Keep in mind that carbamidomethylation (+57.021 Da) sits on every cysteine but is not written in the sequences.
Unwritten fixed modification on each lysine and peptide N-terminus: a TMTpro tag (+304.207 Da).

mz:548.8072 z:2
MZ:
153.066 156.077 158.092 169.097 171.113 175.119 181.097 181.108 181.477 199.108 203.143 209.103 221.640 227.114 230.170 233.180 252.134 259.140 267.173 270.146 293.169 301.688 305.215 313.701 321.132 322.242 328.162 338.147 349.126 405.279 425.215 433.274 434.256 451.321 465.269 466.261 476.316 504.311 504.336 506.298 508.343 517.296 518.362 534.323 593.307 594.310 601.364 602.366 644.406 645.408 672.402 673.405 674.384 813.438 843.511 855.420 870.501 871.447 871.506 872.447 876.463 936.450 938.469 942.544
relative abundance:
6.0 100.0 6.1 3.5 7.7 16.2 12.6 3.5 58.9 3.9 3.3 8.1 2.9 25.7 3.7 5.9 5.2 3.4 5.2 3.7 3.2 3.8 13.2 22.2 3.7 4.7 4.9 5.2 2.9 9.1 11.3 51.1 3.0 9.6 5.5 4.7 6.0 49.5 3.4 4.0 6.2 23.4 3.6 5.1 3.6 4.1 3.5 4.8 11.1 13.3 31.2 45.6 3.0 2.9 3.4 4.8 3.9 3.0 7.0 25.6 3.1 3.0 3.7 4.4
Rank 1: QAPAPTAH
Est. probability: 0.99
Alternatives: none in contention
Modifications: only the fixed ones
Formula: C42[13C]7H78N12[15N]2O14
Matched intensity: 51%
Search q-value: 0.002
Protein match: Fatty acid synthase (Fasn, P19096)
Protein positions: 410-417
Species: Mus musculus
Precursor neutral mass: 1095.600 Da
Specificity: one end was not made by the enzyme
Stretches of unproven order: none
Interpreted peaks: 156.077: y1 | 227.114: y2 | 328.162: y3 | 425.215: y4 | 593.307: y6 | 433.274: b1 | 504.311: b2 | 601.364: b3 | 672.402: b4 | 870.501: b6 | 209.103: y2-H2O | 405.279: a1 | 476.316: a2 | 644.406: a4 | 169.097: AP internal | 171.113: PT-CO internal | 181.097: PT-H2O internal | 199.108: PT internal | 252.134: APT-H2O internal | 270.146: APT internal | 305.215: tag ion

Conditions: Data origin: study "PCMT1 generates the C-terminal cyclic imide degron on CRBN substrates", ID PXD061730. Species in the dataset: Homo sapiens and Mus musculus. Conditions of this sample: run type: fraction series; material: hippocampus; tmt channels: wild type and Crbn knockout mice (4 each); fraction: 14. Protease: trypsin. Which instrument and fragmentation? Orbitrap Eclipse and HCD.